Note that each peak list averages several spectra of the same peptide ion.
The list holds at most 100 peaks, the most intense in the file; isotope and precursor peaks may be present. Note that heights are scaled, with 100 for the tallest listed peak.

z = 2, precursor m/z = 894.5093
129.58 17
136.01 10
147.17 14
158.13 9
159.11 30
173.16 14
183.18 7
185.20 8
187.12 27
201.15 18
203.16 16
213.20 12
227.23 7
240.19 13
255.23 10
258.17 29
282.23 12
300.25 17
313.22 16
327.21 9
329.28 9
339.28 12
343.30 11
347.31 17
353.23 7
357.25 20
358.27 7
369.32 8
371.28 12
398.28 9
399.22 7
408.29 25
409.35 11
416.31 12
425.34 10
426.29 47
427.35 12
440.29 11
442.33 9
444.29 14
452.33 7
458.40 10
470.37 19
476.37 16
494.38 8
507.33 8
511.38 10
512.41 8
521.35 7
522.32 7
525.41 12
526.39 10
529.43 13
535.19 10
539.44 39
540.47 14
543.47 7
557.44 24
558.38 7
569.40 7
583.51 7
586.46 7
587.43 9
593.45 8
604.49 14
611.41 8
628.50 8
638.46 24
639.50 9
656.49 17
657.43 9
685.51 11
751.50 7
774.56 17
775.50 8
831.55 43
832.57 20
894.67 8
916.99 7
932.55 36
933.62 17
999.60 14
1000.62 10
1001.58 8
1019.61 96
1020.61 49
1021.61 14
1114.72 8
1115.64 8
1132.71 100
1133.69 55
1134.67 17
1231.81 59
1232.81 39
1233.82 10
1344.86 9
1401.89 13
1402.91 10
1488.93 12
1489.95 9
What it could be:
* SVLSGLVISTGGLQESLK 99%
Monoisotopic mass: 1787.0040 Da; Intensity explained: 64%; Bond coverage: 14 of 17
Ion assignments:
  147.17 y1
  159.11 a2
  187.12 b2
  282.23 b3-H2O
  300.25 b3
  329.28 y3-H2O
  347.31 y3
  369.32 b4-H2O
  416.31 a5
  426.29 b5-H2O
  427.35 b5-H2O 13C
  444.29 b5
  476.37 y4
  529.43 a6
  539.44 b6-H2O
  540.47 b6-H2O 13C
  557.44 b6
  558.38 b6 13C
  586.46 y5-H2O
  587.43 y5-NH3
  604.49 y5
  628.50 a7
  638.46 b7-H2O
  639.50 b7-H2O 13C
  656.49 b7
  657.43 b7 13C
  751.50 b8-H2O
  774.56 y7
  775.50 y7 13C
  831.55 y8
  832.57 y8 13C
  932.55 y9
  933.62 y9 13C
  1019.61 y10
  1020.61 y10 13C
  1114.72 y11-H2O
  1115.64 y11-NH3
  1132.71 y11
  1133.69 y11 13C
  1231.81 y12
  1232.81 y12 13C
  1344.86 y13
  1401.89 y14
  1402.91 y14 13C
  1488.93 y15
  1489.95 y15 13C

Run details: The sample material stems from Zea mays. Which fragmentation method? HCD. Fragment m/z values are accurate only to about 0.5.